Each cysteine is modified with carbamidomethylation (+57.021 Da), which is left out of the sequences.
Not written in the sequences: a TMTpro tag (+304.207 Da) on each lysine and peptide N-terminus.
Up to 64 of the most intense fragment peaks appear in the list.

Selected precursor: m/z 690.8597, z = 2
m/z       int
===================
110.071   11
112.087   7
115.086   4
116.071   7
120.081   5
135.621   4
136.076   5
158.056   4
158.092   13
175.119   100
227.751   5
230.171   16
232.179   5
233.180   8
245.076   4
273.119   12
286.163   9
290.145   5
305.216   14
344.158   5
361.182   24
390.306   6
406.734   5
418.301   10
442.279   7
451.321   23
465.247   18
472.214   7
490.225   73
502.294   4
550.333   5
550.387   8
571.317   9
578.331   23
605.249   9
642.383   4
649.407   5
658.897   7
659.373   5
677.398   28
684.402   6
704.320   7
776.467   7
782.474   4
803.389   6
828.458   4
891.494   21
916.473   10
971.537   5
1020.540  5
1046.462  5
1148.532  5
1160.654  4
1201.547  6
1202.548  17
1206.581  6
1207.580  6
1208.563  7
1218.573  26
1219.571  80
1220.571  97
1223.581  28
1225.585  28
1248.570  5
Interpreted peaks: 112.087: immonium R-NH3; 158.092: y(1)-NH3; 175.119: y(1); 245.076: internal DE; 273.119: y(2)-NH3; 290.145: y(2); 305.216: whole tag; 344.158: y(3)-NH3; 361.182: y(3); 465.247: b(1); 472.214: y(4)-H2O; 490.225: y(4); 550.333: a(2); 578.331: b(2); 605.249: y(5); 649.407: a(3); 677.398: b(3); 704.320: y(6); 776.467: b(4); 803.389: y(7); 891.494: b(5); 916.473: y(8); 1020.540: b(6); 1206.581: b(8); 1207.580: b(8) isotope
Candidates, best first:
1. CLVVDEADR, 99%
Formula: C51[13C]7H98N14[15N]2O20S
Theoretical neutral mass: 1379.7040 Da
Precursor error: +0.6 ppm
Intensity explained: 46%
Cleavages seen: 8 of 8
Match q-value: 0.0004
From protein: ATP-dependent RNA helicase DDX24 (DDX24, Q9GZR7)
Position in protein: 467-475
Organism: Homo sapiens
Order taken from the database: none

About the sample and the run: The sample comes from Homo sapiens. Recorded for this sample: material: cells. Protease used: trypsin. Spectra were acquired by HCD fragmentation.